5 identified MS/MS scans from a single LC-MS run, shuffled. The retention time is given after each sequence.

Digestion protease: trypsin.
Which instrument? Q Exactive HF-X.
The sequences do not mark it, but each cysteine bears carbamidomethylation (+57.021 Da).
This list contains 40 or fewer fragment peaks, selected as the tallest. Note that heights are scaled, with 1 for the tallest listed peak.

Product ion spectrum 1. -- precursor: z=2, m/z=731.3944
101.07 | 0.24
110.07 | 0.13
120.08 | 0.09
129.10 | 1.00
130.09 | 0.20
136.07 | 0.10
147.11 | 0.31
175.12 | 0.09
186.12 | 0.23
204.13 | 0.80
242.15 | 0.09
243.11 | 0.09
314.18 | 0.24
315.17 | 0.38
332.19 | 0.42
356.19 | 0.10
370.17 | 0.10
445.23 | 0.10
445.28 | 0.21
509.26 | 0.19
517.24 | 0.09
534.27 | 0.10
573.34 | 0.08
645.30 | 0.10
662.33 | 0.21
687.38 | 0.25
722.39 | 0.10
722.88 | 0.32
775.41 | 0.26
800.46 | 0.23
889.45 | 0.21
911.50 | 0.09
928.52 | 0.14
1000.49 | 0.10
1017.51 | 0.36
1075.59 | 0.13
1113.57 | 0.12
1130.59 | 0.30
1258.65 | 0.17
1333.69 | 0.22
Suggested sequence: KGSNFQLNQLQGK
Match probability: 99%
Peak labels:
y1+ 147.11
y2+ 204.13
y3+ 332.19
y4+ 445.28
y5+ 573.34
y6+ 687.38
y7+ 800.46
y8+ 928.52
y9+ 1075.59
y12+ 1333.69
b2+ 186.12
b5+ 534.27
b6+ 662.33
b7+ 775.41
b8+ 889.45
b8++ 445.23
b9+ 1017.51
b9++ 509.26
b10+ 1130.59
b11+ 1258.65
y1-H2O+ 129.10
y1-NH3+ 130.09
y3-H2O+ 314.18
y3-NH3+ 315.17
b4-NH3+ 370.17
b5-NH3+ 517.24
b6-NH3+ 645.30
b9-NH3+ 1000.49
b10-NH3+ 1113.57
parent-H2O++ 722.39
parent-NH3++ 722.88
internal QL 242.15
internal NQ 243.11
internal QLN 356.19
imm. Q 101.07
imm. F 120.08
Elution time: 25.7 minutes

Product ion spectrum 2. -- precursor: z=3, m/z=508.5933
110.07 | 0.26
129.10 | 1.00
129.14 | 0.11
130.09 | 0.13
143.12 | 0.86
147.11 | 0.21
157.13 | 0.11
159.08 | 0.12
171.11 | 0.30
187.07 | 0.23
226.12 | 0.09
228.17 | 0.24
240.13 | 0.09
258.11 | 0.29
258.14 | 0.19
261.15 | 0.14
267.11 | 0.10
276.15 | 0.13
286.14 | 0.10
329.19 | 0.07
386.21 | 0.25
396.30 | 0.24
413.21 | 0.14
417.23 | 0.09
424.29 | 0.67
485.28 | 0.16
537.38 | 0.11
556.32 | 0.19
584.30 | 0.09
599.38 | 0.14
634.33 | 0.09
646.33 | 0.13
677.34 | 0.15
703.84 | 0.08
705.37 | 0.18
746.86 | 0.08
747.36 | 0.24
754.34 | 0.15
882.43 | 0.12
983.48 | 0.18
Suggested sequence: AVDAALTKYNSENK
Match probability: 99%
Peak labels:
y1+ 147.11
y2+ 261.15
y6+ 754.34
y7+ 882.43
y8+ 983.48
y10++ 584.30
y12++ 677.34
b2+ 171.11
b3+ 286.14
y1-H2O+ 129.10
y1-NH3+ 130.09
a2+ 143.12
a3+ 258.14
internal DAA 258.11
Elution time: 20.6 minutes

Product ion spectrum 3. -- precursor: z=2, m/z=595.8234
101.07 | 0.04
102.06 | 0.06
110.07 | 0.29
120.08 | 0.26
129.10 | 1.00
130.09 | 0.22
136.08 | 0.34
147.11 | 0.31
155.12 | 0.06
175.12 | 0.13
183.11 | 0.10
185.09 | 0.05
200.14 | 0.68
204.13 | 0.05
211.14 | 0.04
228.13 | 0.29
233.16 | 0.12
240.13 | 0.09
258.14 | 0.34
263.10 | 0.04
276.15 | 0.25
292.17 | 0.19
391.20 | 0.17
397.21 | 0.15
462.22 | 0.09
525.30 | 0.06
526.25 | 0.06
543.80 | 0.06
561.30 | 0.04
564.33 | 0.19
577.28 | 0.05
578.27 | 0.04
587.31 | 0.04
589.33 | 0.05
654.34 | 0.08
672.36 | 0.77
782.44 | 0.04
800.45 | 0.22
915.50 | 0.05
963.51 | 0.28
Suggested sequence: NLYKPLADEK
Match probability: 99%
Peak labels:
y1+ 147.11
y2+ 276.15
y4+ 462.22
y6+ 672.36
y8+ 963.51
b2+ 228.13
b3+ 391.20
b8+ 915.50
y1-H2O+ 129.10
y1-NH3+ 130.09
y2-H2O+ 258.14
y6-H2O+ 654.34
a2+ 200.14
parent-NH3++ 587.31
internal PL 211.14
internal YK 292.17
internal PLAD 397.21
internal PLADE 526.25
imm. E 102.06
imm. Y 136.08
Elution time: 22.0 minutes

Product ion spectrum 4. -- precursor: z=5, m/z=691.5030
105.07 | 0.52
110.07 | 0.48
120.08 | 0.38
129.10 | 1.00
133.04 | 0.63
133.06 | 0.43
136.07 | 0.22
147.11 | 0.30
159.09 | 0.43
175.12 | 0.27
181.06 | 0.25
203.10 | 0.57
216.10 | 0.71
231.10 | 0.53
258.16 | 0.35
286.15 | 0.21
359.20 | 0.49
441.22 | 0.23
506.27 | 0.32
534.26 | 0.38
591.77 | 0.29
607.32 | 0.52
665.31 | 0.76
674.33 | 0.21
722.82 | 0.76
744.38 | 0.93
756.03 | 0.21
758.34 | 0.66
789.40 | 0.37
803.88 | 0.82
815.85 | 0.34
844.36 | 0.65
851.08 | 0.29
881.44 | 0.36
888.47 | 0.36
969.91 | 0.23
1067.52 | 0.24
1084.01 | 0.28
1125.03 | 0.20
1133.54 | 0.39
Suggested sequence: TETTKEVVKSEDGSDCGDADFDWHHTFPSR
Match probability: 99%
Peak labels:
y1+ 175.12
y3+ 359.20
y4+ 506.27
y5+ 607.32
y6+ 744.38
y7+ 881.44
y7++ 441.22
y8+ 1067.52
y8++ 534.26
y9++ 591.77
y10++ 665.31
y11++ 722.82
y12++ 758.34
y13++ 815.85
y14++ 844.36
b2+ 231.10
b7+ 789.40
b8+ 888.47
b12++ 674.33
b15++ 803.88
b18++ 969.91
a2+ 203.10
imm. H 110.07
imm. F 120.08
imm. C(cam) 133.04
imm. W 159.09
Elution time: 30.0 minutes

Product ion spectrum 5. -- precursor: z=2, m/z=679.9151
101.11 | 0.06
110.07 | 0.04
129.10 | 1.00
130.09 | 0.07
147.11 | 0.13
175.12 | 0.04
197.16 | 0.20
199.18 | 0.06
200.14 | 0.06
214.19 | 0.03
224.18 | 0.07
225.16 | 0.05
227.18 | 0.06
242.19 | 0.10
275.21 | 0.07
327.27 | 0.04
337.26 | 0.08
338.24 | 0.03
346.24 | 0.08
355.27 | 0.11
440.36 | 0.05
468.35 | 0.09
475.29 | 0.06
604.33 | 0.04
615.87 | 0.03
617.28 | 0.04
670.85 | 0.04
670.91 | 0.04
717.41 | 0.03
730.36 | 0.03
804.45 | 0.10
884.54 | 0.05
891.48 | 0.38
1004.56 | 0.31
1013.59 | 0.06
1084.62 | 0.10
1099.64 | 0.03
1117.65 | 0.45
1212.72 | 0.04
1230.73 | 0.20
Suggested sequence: KLLLSSLEEAKK
Match probability: 99%
Peak labels:
y1+ 147.11
y2+ 275.21
y3+ 346.24
y4+ 475.29
y5+ 604.33
y6+ 717.41
y7+ 804.45
y8+ 891.48
y9+ 1004.56
y10+ 1117.65
y11+ 1230.73
y11++ 615.87
b2+ 242.19
b3+ 355.27
b4+ 468.35
b8+ 884.54
b9+ 1013.59
b10+ 1084.62
b11+ 1212.72
y1-H2O+ 129.10
y1-NH3+ 130.09
y10-H2O+ 1099.64
b2-H2O+ 224.18
b2-NH3+ 225.16
b3-H2O+ 337.26
b3-NH3+ 338.24
a1+ 101.11
a2+ 214.19
a3+ 327.27
a4+ 440.36
parent-H2O++ 670.91
internal LL-CO 199.18
internal AK 200.14
internal LL 227.18
Elution time: 26.5 minutes